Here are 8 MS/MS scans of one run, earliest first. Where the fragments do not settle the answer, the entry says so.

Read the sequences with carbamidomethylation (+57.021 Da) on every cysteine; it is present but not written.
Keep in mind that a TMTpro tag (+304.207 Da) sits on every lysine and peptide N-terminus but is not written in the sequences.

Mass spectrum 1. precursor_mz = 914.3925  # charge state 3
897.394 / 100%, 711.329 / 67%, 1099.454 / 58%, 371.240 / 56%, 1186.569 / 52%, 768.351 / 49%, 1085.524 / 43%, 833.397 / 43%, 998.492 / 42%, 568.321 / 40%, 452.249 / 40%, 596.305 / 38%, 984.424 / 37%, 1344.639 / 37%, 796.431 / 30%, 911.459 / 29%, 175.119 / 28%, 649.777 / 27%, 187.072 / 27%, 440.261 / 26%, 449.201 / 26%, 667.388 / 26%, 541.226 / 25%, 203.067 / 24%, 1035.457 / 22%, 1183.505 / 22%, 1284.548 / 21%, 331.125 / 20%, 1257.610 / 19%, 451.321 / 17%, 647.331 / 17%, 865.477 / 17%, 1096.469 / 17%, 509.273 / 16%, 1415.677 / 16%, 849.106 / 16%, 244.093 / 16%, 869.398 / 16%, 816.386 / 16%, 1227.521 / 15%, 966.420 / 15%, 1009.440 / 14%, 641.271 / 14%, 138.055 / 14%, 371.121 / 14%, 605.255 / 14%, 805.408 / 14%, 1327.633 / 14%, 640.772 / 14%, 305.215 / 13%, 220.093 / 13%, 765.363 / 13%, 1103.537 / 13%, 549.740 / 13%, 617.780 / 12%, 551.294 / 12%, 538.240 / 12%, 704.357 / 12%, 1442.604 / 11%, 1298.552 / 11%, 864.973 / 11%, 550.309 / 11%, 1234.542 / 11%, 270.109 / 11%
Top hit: M[+15.9949]GSDGESDQASATSSDEVQS[+79.9663]PVR at M+1
Certainty: very strong
Marked peaks: 175.119 (y_1) | 187.072 (internal GE) | 203.067 (internal SD) | 244.093 (internal DQ) | 305.215 (tag ion) | 331.125 (internal SDQ) | 371.240 (y_3) | 440.261 (y_4-H3PO4) | 452.249 (b_1) | 509.273 (b_2) | 538.240 (y_4) | 568.321 (y_5-H3PO4) | 596.305 (b_3) | 647.331 (b_4-CH4SO) | 667.388 (y_6-H3PO4) | 704.357 (b_5-CH4SO) | 711.329 (b_4) | 765.363 (y_6) | 768.351 (b_5) | 796.431 (y_7-H3PO4) | 833.397 (b_6-CH4SO) | 869.398 (a_6) | 897.394 (b_6) | 911.459 (y_8-H3PO4) | 966.420 (b_7-H2O) | 984.424 (b_7) | 998.492 (y_9-H3PO4) | 1009.440 (y_8) | 1035.457 (b_8-CH4SO) | 1085.524 (y_10-H3PO4) | 1096.469 (y_9) | 1099.454 (b_8) | 1183.505 (y_10) | 1186.569 (y_11-H3PO4) | 1227.521 (b_9) | 1257.610 (y_12-H3PO4) | 1284.548 (y_11) | 1298.552 (b_10) | 1344.639 (y_13-H3PO4) | 1415.677 (y_14-H3PO4) | 1442.604 (y_13)

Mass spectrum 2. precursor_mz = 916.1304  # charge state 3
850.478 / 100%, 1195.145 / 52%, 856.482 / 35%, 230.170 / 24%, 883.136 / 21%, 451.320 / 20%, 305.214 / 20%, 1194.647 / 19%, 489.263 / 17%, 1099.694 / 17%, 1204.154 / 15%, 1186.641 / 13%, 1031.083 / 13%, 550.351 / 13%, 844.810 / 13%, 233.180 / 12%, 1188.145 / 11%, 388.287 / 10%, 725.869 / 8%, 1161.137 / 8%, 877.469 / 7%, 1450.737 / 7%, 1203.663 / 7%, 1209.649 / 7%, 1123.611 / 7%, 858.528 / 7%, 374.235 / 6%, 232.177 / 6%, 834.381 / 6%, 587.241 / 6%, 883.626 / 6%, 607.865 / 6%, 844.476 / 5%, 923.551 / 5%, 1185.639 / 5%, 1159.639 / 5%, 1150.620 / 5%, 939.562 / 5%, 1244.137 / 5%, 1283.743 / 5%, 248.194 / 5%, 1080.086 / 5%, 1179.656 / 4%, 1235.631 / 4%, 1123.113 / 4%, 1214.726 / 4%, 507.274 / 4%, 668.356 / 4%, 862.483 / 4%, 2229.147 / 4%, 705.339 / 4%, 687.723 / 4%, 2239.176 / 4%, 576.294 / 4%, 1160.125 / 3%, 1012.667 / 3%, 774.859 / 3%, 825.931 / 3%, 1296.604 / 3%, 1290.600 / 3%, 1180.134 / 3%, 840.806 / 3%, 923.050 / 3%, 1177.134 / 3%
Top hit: S[+79.9663]DSEEKS[+79.9663]DSEKK at M+1
Certainty: strong
Marked peaks: 305.214 (tag ion) | 451.320 (y_1) | 489.263 (b_2-H3PO4) | 550.351 (y_4^2+) | 576.294 (b_3-H3PO4) | 587.241 (b_2) | 607.865 (y_5^2+) | 705.339 (b_4-H3PO4) | 774.859 (b_8-H3PO4^2+) | 834.381 (b_5-H3PO4) | 858.528 (y_7-H3PO4^2+) | 883.136 (precursor-H3PO4^3+) | 883.626 (y_2) | 923.050 (y_8-H3PO4^2+) | 923.551 (y_8-H3PO4^2+ isotope) | 1012.667 (y_3) | 1031.083 (y_10-H3PO4^2+) | 1080.086 (y_10^2+) | 1099.694 (y_4) | 1214.726 (y_5) | 1283.743 (y_6-H3PO4)

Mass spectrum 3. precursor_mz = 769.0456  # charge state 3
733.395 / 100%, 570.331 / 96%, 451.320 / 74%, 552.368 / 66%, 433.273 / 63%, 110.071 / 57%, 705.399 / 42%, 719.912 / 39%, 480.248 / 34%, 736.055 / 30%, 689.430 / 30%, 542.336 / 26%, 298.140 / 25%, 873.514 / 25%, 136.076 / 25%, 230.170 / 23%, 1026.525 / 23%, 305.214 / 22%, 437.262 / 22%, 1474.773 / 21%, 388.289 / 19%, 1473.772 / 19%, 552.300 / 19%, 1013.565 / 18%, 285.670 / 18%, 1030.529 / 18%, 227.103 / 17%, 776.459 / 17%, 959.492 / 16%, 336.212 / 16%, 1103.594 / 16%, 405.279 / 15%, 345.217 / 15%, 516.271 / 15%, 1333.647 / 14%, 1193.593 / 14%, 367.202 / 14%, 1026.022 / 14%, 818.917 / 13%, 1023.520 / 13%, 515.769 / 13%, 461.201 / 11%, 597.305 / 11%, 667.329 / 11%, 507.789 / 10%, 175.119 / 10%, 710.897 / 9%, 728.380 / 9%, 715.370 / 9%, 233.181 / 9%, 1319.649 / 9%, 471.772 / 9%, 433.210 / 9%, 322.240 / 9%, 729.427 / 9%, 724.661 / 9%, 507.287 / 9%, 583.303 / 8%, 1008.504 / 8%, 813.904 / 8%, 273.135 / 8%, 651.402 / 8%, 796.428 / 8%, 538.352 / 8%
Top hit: QHYPEAYAS[+79.9663]PSHTK at M+1
Certainty: very strong
Marked peaks: 110.071 (imm(H)) | 136.076 (imm(Y)) | 227.103 (internal PE) | 285.670 (b_2^2+) | 298.140 (internal PEA) | 305.214 (tag ion) | 336.212 (y_3-H2O^2+) | 345.217 (y_3^2+) | 367.202 (b_3^2+) | 405.279 (a_1) | 433.273 (b_1) | 437.262 (y_5^2+) | 451.320 (y_1) | 461.201 (internal YPEA) | 471.772 (y_6-H3PO4^2+) | 480.248 (b_5^2+) | 507.287 (y_7-H3PO4^2+) | 507.789 (y_7-H3PO4^2+ isotope) | 515.769 (b_6^2+) | 516.271 (b_6^2+ isotope) | 542.336 (a_2) | 552.368 (y_2) | 570.331 (b_2) | 597.305 (b_7^2+) | 667.329 (b_9-H3PO4^2+) | 689.430 (y_3) | 705.399 (a_3) | 733.395 (b_3) | 736.055 (precursor-H3PO4^3+) | 776.459 (y_4) | 818.917 (y_12-H3PO4^2+) | 873.514 (y_5) | 959.492 (b_5) | 1013.565 (y_7-H3PO4) | 1030.529 (b_6) | 1193.593 (b_7) | 1333.647 (b_9-H3PO4) | 1473.772 (y_11-H3PO4) | 1474.773 (y_11-H3PO4 isotope)

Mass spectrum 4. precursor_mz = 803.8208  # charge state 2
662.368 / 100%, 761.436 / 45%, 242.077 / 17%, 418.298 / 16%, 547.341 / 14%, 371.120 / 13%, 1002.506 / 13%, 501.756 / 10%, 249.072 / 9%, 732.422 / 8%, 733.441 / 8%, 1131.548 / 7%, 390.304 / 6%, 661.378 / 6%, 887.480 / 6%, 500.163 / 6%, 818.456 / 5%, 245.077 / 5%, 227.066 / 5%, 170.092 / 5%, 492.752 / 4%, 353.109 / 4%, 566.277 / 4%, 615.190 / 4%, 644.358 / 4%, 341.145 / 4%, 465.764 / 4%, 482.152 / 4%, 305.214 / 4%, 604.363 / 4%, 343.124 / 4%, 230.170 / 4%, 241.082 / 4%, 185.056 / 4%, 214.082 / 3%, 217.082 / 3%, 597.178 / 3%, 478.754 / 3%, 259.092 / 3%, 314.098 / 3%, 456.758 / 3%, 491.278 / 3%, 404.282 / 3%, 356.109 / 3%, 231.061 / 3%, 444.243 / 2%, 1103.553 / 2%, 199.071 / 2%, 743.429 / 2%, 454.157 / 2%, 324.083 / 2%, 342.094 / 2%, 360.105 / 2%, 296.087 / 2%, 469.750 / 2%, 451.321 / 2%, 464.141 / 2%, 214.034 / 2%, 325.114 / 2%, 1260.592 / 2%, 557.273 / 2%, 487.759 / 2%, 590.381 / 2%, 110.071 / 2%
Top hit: IEDVGS[+79.9663]DEEDD
Certainty: very strong
Marked peaks: 217.082 (internal ED-CO) | 227.066 (internal ED-H2O) | 231.061 (y_2-H2O) | 241.082 (internal EE-H2O) | 245.077 (internal ED) | 249.072 (y_2) | 259.092 (internal EE) | 305.214 (tag ion) | 360.105 (y_3-H2O) | 390.304 (a_1) | 418.298 (b_1) | 547.341 (b_2) | 644.358 (b_3-H2O) | 662.368 (b_3) | 733.441 (a_4) | 743.429 (b_4-H2O) | 761.436 (b_4) | 818.456 (b_5) | 887.480 (b_6-H3PO4) | 1002.506 (b_7-H3PO4) | 1131.548 (b_8-H3PO4) | 1260.592 (b_9-H3PO4)

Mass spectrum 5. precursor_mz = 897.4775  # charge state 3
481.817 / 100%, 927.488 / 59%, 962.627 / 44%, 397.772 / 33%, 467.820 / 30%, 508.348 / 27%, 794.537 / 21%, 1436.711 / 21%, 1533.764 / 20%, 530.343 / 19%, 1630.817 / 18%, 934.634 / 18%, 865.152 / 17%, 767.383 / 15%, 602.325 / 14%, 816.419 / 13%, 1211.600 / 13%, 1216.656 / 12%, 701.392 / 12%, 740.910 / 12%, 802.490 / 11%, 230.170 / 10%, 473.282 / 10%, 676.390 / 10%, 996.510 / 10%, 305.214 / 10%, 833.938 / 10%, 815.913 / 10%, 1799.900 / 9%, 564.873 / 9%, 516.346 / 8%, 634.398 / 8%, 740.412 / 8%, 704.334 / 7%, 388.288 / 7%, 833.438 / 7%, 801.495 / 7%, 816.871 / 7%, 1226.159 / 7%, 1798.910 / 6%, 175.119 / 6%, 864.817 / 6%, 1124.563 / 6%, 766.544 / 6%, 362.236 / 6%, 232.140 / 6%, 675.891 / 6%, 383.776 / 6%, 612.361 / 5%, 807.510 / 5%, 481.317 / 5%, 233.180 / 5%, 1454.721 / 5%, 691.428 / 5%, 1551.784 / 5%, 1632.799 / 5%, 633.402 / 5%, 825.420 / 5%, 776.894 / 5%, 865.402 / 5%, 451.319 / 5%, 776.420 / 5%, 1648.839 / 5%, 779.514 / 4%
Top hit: GKPAPPPQSQS[+79.9663]PEVEQLGR
Certainty: very strong
Marked peaks: 175.119 (y_1) | 232.140 (y_2) | 305.214 (tag ion) | 362.236 (b_1) | 397.772 (b_2^2+) | 473.282 (y_4) | 481.817 (b_4^2+) | 530.343 (b_5^2+) | 602.325 (y_5) | 691.428 (b_8^2+) | 701.392 (y_6) | 766.544 (a_2) | 767.383 (y_14-H3PO4^2+) | 794.537 (b_2) | 815.913 (y_15-H3PO4^2+) | 816.419 (y_15-H3PO4^2+ isotope) | 864.817 (precursor-H3PO4^3+) | 865.152 (precursor-H3PO4^3+ isotope) | 927.488 (y_8) | 934.634 (a_4) | 962.627 (b_4) | 996.510 (y_9-H3PO4) | 1124.563 (y_10-H3PO4) | 1211.600 (y_11-H3PO4) | 1436.711 (y_13-H3PO4) | 1533.764 (y_14-H3PO4) | 1630.817 (y_15-H3PO4) | 1798.910 (y_17-H3PO4) | 1799.900 (y_17-H3PO4 isotope)

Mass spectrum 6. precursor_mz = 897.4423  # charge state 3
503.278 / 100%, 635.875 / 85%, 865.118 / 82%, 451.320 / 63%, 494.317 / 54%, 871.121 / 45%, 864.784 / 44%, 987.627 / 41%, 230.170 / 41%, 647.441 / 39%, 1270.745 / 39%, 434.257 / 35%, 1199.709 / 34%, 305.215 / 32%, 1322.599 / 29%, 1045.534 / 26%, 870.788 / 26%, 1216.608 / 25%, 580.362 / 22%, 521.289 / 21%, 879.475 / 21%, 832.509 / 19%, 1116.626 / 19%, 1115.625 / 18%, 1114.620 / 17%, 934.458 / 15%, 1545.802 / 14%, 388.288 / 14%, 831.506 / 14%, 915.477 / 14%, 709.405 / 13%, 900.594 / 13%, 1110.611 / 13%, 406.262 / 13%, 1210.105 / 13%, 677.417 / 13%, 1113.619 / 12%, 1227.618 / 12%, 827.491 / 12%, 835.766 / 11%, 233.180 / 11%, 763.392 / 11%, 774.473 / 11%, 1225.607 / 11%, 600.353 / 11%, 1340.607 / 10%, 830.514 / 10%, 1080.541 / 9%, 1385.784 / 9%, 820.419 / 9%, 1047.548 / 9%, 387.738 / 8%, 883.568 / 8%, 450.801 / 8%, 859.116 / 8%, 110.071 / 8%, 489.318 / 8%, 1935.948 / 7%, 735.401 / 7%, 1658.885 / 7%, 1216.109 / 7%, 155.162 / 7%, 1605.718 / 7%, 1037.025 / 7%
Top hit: ES[+79.9663]PYGNLCDAPDSPRPVK
Certainty: very strong
Marked peaks: 305.215 (tag ion) | 406.262 (a_1) | 434.257 (b_1) | 450.801 (y_5^2+) | 451.320 (y_1) | 494.317 (y_6^2+) | 503.278 (b_2-H3PO4) | 600.353 (y_8^2+) | 635.875 (y_9^2+) | 647.441 (y_3) | 763.392 (b_4-H3PO4) | 820.419 (b_5-H3PO4) | 864.784 (precursor-H3PO4^3+) | 865.118 (precursor-H3PO4^3+ isotope) | 883.568 (y_5-NH3) | 900.594 (y_5) | 915.477 (y_14^2+) | 934.458 (b_6-H3PO4) | 987.627 (y_6) | 1037.025 (y_16-NH3^2+) | 1045.534 (y_16^2+) | 1047.548 (b_7-H3PO4) | 1199.709 (y_8) | 1270.745 (y_9) | 1322.599 (b_9-H3PO4) | 1545.802 (y_11) | 1605.718 (b_12-H3PO4) | 1658.885 (y_12)

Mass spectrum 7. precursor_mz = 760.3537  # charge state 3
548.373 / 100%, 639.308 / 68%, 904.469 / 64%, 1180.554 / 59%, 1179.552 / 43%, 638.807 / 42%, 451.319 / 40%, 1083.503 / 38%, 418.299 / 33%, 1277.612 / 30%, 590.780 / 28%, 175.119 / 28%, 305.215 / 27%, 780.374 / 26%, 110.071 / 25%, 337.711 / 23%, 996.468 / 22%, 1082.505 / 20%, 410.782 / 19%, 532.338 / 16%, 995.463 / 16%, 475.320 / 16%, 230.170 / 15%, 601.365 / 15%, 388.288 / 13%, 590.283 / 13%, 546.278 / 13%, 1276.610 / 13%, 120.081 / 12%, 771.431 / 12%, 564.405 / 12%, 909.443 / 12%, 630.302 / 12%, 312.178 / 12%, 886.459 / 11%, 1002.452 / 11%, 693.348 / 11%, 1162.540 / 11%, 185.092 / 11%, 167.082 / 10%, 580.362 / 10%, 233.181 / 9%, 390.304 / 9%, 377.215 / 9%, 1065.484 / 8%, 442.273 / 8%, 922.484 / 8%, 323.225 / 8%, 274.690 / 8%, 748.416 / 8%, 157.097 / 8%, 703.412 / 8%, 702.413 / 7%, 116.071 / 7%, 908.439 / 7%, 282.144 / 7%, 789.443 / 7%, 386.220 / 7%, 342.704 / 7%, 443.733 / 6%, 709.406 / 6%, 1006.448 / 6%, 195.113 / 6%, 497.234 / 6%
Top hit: LGGS[+79.9663]TSDPPSSQSFSFHR at M+1
Certainty: weak
Next best: LGGSTS[+79.9663]DPPSSQSFSFHR at M+1 - very weak; LGGST[+79.9663]SDPPSSQSFSFHR at M+1 - very weak
Marked peaks for the leading candidate: 110.071 (imm(H)) | 120.081 (imm(F)) | 157.097 (internal PS-CO) | 167.082 (internal PS-H2O) | 175.119 (y_1) | 185.092 (internal PS) | 195.113 (internal PP) | 282.144 (internal PPS) | 305.215 (tag ion) | 312.178 (y_2) | 390.304 (a_1) | 418.299 (b_1) | 475.320 (b_2) | 497.234 (internal PPSSQ) | 532.338 (b_3) | 546.278 (y_4) | 590.283 (y_10^2+) | 590.780 (y_10^2+ isotope) | 601.365 (b_4-H3PO4) | 638.807 (y_11^2+) | 639.308 (y_11^2+ isotope) | 693.348 (y_5) | 702.413 (b_5-H3PO4) | 703.412 (b_5-H3PO4 isotope) | 780.374 (y_6) | 789.443 (b_6-H3PO4) | 904.469 (b_7-H3PO4) | 908.439 (y_7) | 909.443 (y_7 isotope) | 995.463 (y_8) | 996.468 (y_8 isotope) | 1002.452 (b_7) | 1065.484 (y_9-NH3) | 1082.505 (y_9) | 1083.503 (y_9 isotope) | 1162.540 (y_10-NH3) | 1179.552 (y_10) | 1180.554 (y_10 isotope) | 1276.610 (y_11) | 1277.612 (y_11 isotope)

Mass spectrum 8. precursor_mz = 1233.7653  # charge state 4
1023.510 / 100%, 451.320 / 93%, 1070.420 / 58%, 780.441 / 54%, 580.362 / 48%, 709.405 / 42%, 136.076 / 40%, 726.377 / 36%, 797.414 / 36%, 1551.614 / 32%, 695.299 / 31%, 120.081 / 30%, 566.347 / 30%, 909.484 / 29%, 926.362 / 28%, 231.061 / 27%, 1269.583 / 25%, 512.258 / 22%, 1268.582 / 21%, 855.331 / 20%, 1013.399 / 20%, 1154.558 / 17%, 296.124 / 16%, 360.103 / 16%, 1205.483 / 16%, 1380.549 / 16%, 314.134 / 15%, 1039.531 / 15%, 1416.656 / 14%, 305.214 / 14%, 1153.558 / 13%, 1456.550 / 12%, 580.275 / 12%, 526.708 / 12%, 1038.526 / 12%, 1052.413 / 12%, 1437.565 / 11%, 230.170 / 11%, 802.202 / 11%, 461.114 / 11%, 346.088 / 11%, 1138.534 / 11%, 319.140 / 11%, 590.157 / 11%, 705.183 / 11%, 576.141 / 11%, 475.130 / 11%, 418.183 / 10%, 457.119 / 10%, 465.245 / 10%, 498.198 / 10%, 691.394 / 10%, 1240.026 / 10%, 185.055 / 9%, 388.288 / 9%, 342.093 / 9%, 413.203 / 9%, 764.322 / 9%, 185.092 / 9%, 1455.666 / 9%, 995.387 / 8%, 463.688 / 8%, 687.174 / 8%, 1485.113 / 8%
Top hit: CDDCASGYFGNPSEVGGSCQPCQCHNNIDTTDPEACDK at M+1
Certainty: moderate
Marked peaks: 120.081 (imm(F)) | 136.076 (imm(Y)) | 185.092 (internal PS) | 231.061 (internal DD) | 296.124 (internal PSE-H2O) | 305.214 (tag ion) | 314.134 (internal PSE) | 319.140 (internal FGN) | 413.203 (internal PSEV) | 451.320 (y_1) | 465.245 (b_1) | 512.258 (y_6^2+) | 566.347 (y_2) | 580.275 (b_2) | 695.299 (b_3) | 726.377 (y_3) | 797.414 (y_4) | 855.331 (b_4) | 926.362 (b_5) | 995.387 (b_6-H2O) | 1013.399 (b_6) | 1023.510 (y_6) | 1052.413 (b_7-H2O) | 1070.420 (b_7) | 1138.534 (y_7) | 1240.026 (y_18^2+) | 1380.549 (b_9) | 1437.565 (b_10) | 1455.666 (y_10) | 1551.614 (b_11)

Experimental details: Material from Homo sapiens was analysed. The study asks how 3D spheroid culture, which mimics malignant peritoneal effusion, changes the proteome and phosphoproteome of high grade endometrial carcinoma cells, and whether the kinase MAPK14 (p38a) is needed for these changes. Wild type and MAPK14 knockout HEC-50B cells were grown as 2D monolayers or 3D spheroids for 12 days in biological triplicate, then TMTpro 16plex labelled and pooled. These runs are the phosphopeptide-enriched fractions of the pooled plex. The sample: strain: HEC-50B; material: cells; time: 12 days culture; extract: phosphopeptides (Fe-NTA enrichment); mixed conditions: wild type and MAPK14 knockout, 2D monolayer and 3D spheroid; fraction: 1. Digestion was done with trypsin. Acquisition details: instrument Orbitrap Exploris 480, fragmentation HCD.